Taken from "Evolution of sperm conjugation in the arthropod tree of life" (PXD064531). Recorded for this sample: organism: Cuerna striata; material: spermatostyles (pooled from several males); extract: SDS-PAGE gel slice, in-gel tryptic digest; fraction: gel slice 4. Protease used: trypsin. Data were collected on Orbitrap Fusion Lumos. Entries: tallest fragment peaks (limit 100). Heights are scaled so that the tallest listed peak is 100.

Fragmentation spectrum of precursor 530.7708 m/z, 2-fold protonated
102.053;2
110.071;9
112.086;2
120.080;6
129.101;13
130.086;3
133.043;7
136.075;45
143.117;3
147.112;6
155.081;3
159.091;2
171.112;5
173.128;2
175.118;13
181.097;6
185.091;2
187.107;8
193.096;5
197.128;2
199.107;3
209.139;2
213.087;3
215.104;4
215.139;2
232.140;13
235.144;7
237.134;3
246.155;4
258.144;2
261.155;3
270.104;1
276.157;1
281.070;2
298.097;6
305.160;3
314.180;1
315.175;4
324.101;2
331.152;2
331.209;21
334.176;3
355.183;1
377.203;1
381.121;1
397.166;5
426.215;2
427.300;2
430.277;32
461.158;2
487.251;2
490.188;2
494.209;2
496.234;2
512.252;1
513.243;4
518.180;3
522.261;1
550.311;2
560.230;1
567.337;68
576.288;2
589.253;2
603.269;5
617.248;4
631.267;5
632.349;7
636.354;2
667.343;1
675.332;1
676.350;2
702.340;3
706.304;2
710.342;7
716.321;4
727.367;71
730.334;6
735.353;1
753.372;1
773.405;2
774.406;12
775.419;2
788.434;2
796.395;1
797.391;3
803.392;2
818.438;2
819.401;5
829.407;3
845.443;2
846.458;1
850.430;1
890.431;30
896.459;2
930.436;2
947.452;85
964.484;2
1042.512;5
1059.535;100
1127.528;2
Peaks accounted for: y1 +R = 175.12, y2 +G = 232.14, y3 +V = 331.21, y4 +V = 430.28, y5 +H = 567.34, y6 +C(cam) = 727.37, y7 +Y = 890.43, y8 +G = 947.45, b2 +LG = 171.11, b3 +Y = 334.18, b4 +C(cam) = 494.21, b5 +H = 631.27, b6 +V = 730.33, b7 +V = 829.41, y3-NH3 = 314.18, y5-NH3 = 550.31, y6-NH3 = 710.34, a2 = 143.12, a5 = 603.27, a6 = 702.34, parent-NH3 2+ = 522.26, int HV-CO = 209.14, int HV = 237.13, int C(cam)H-CO = 270.10, int C(cam)H = 298.10, int YC(cam) = 324.10, int GYC(cam) = 381.12, int C(cam)HV = 397.17, int YC(cam)H = 461.16, int C(cam)HVV = 496.23, int GYC(cam)H = 518.18, int YC(cam)HV = 560.23, Imm-H = 110.07, Imm-R-NH3 = 112.09, Imm-C(cam) = 133.04, Imm-Y = 136.08
What it could be:
- LGYC(cam)HVVGR [confident]
Molecular formula: C46H73N15O12S
Mass error: -1.3 ppm
Explained intensity: 61%
Backbone bonds with an ion: 8 of 8
Protein match: Mitochondrial fission process protein 1 (g.19534, A0A1B6EPE1)
Position in protein: 14-22
Measured neutral mass: 1059.527 Da
Order not shown by the fragments: none